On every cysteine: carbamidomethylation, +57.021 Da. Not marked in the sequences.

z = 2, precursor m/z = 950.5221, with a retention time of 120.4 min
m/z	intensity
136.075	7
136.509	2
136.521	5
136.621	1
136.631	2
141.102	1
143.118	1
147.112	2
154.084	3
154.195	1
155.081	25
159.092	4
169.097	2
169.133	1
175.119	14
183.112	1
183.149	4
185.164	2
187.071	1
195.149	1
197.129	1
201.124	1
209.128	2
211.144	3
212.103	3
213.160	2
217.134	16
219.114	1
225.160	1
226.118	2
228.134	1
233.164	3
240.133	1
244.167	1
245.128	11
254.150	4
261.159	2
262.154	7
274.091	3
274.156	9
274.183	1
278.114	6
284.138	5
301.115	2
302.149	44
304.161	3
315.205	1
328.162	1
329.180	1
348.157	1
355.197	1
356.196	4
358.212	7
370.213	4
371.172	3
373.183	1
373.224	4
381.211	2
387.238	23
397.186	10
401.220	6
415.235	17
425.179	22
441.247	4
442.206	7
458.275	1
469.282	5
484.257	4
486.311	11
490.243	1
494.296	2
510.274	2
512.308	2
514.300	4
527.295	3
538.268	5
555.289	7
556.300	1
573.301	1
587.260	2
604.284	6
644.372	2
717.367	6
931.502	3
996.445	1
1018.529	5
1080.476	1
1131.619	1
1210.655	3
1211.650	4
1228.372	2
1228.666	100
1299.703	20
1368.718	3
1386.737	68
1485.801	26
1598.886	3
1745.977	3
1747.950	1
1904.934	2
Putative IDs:
  GPFLVSAPLSTIINWER (very strong)
Calculated monoisotopic mass: 1899.0254 Da; Cleavages seen: 14 of 16; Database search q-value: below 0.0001
Peak identities:
141.102: internal-AP-CO
155.081: b2
159.092: imm(W)
169.097: internal-AP
175.119: y1
183.112: internal-LS-H2O
183.149: internal-PL-CO
185.164: internal-LV-CO
201.124: internal-LS
211.144: internal-PL
213.160: internal-LV
217.134: internal-PF-CO
228.134: internal-IN
233.164: internal-FL-CO
245.128: internal-PF
261.159: internal-FL
274.156: a3
284.138: b3-H2O
302.149: b3
304.161: y2
355.197: internal-VSAP
358.212: internal-PFL
387.238: a4
415.235: b4
490.243: y3
512.308: internal-PLSTI
514.300: b5
527.295: internal-IINW
587.260: y4-NH3
604.284: y4
717.367: y5
931.502: y7
1018.529: y8
1131.619: y9
1210.655: y10-H2O
1211.650: y10-NH3
1228.666: y10
1299.703: y11
1368.718: y12-H2O
1386.737: y12
1485.801: y13
1598.886: y14

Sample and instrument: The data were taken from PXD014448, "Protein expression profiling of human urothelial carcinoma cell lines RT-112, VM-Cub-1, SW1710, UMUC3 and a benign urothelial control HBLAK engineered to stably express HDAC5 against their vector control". Taxonomy: Homo sapiens. The sample: strain: UM-UC-3; material: cultured cells; genotype: HDAC5 overexpression (lentiviral); health: urothelial carcinoma; medium: DMEM GlutaMAX with 10% fetal calf serum. The digest was prepared with trypsin. MS/MS on Q Exactive, fragmentation by HCD.